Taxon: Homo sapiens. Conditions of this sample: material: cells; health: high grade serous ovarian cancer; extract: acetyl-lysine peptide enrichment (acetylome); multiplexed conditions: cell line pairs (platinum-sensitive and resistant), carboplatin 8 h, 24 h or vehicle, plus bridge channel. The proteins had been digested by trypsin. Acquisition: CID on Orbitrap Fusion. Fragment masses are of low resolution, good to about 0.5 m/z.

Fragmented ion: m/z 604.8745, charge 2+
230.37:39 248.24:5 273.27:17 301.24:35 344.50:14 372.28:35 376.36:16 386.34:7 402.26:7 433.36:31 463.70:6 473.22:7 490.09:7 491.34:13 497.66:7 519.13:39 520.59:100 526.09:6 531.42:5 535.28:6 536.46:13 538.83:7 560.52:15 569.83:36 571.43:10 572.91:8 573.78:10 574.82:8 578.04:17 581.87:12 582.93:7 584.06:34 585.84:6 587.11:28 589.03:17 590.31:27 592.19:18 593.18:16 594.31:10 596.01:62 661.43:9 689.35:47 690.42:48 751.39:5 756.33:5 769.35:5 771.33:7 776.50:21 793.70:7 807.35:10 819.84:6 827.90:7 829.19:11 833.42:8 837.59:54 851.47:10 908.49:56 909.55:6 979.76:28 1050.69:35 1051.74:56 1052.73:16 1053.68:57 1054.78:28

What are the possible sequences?
[TMT6plex]-AAFK[Acetyl]SGK[TMT6plex] - 99%

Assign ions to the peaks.
376.36 y1; 433.36 y2; 520.59 y3; 690.42 y4; 837.59 y5; 908.49 y6; 301.24 b1; 372.28 b2; 519.13 b3; 689.35 b4; 776.50 b5; 833.42 b6; 273.27 a1; 491.34 a3; 661.43 a4; 596.01 precursor-H2O^2; 909.55 y6 13C

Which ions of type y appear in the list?
y1, y2, y3, y4, y5 and y6.

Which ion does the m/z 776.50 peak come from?
m/z 776.50: b5, the first 5 residues (AAFKS), charge 1+.

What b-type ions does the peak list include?
b1, b2, b3, b4, b5 and b6.

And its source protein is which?
Retinoic acid-induced protein 1 (RAI1, Q7Z5J4), residues 1090 to 1096.